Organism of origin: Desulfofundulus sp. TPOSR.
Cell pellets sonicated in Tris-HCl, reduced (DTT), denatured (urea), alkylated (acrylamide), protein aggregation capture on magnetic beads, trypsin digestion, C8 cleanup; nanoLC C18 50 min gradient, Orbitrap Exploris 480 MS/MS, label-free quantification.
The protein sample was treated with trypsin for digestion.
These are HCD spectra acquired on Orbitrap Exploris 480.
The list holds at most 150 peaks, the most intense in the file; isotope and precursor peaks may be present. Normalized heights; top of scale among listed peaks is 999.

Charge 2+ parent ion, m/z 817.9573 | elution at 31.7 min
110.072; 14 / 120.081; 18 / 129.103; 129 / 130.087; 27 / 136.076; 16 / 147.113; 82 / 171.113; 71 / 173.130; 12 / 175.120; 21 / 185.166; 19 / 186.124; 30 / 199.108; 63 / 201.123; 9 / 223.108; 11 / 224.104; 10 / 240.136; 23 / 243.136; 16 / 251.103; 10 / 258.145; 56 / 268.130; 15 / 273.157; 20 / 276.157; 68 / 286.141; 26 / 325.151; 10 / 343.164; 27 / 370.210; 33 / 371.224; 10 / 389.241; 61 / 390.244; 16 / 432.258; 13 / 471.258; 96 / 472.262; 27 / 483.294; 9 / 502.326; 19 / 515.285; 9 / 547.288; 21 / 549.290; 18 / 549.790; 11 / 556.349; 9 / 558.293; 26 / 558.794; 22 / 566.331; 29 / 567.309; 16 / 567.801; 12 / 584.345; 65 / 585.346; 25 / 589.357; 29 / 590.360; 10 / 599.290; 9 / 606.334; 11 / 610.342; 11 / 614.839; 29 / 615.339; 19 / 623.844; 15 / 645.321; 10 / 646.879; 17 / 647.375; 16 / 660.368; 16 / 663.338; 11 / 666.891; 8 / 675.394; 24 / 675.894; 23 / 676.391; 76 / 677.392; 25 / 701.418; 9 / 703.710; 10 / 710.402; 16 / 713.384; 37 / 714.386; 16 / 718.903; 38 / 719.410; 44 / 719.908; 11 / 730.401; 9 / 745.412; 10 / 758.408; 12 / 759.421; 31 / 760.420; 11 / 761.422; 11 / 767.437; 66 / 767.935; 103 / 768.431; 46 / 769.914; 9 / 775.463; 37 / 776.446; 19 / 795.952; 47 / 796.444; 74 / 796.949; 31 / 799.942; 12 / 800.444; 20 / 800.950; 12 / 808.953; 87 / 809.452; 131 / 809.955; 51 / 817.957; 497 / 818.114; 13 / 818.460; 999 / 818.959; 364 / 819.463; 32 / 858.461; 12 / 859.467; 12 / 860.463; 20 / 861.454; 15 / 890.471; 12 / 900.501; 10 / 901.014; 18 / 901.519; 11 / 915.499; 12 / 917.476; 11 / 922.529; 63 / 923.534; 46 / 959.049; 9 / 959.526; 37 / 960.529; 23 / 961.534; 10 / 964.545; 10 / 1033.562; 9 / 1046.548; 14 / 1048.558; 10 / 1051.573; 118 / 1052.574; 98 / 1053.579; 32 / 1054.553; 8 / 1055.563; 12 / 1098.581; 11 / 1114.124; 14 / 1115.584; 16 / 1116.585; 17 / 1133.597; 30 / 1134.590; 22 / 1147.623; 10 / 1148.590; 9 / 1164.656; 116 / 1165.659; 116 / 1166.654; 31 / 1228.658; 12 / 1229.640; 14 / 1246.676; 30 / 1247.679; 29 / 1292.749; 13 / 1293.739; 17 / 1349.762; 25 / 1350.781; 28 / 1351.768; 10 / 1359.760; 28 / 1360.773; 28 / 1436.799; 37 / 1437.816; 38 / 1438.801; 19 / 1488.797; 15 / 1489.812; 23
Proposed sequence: TPSGKIEFVSSLLEK (very high)
Modifications: none
Chemical formula: C74H123N17O24
Monoisotopic mass: 1633.8927 Da
Mass error: +4.5 ppm
Matched intensity: 61%
Bonds covered: 14 of 14
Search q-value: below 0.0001
From protein: Thiosulfate reductase / polysulfide reductase chain A (SAMN02745219_00144, A0A1M6AHT1)
Residues: 537-551
Observed mass: 1633.900 Da
Order taken from the database: none
Fragment ions: 120.081 (immonium F); 129.103 (y1-H2O); 130.087 (y1-NH3); 147.113 (y1); 171.113 (a2); 173.130 (SL-CO internal); 186.124 (GK internal); 199.108 (b2); 201.123 (SL internal); 243.136 (IE internal); 258.145 (a3); 268.130 (b3-H2O); 273.157 (SGK internal); 276.157 (y2); 286.141 (b3); 325.151 (b4-H2O); 343.164 (b4); 370.210 (PSGK internal); 371.224 (y3-H2O); 389.241 (y3); 390.244 (y3 M+1); 471.258 (b5); 472.262 (b5 M+1); 483.294 (PSGKI internal); 502.326 (y4); 556.349 (a6); 558.293 (b11-H2O^2); 558.794 (b11-H2O^2 M+1); 566.331 (b6-H2O); 567.309 (b6-NH3); 584.345 (b6); 585.346 (b6 M+1); 589.357 (y5); 590.360 (y5 M+1); 614.839 (b12-H2O^2); 615.339 (b12-H2O^2 M+1); 623.844 (b12^2); 646.879 (y11^2); 647.375 (y11^2 M+1); 675.394 (y12^2); 675.894 (y12^2 M+1); 676.391 (y6); 677.392 (y6 M+1); 710.402 (y13-NH3^2); 713.384 (b7); 714.386 (b7 M+1); 718.903 (y13^2); 719.410 (y13^2 M+1); 719.908 (y13^2 M+2); 767.437 (y14^2); 767.935 (y14^2 M+1); 768.431 (y14^2 M+2); 775.463 (y7); 808.953 (parent-H2O^2); 809.452 (parent-NH3^2); 809.955 (parent-NH3^2 M+1); 817.957 (parent^2); 860.463 (b8); 922.529 (y8); 923.534 (y8 M+1); 959.526 (b9); 960.529 (b9 M+1); 961.534 (b9 M+2); 1033.562 (y9-H2O); 1046.548 (b10); 1051.573 (y9); 1052.574 (y9 M+1); 1053.579 (y9 M+2); 1115.584 (b11-H2O); 1116.585 (b11-H2O M+1); 1133.597 (b11); 1134.590 (b11 M+1); 1147.623 (y10-NH3); 1164.656 (y10); 1165.659 (y10 M+1); 1166.654 (y10 M+2); 1228.658 (b12-H2O); 1229.640 (b12-NH3); 1246.676 (b12); 1247.679 (b12 M+1); 1292.749 (y11); 1349.762 (y12); 1359.760 (b13); 1360.773 (b13 M+1); 1436.799 (y13); 1488.797 (b14); 1489.812 (b14 M+1)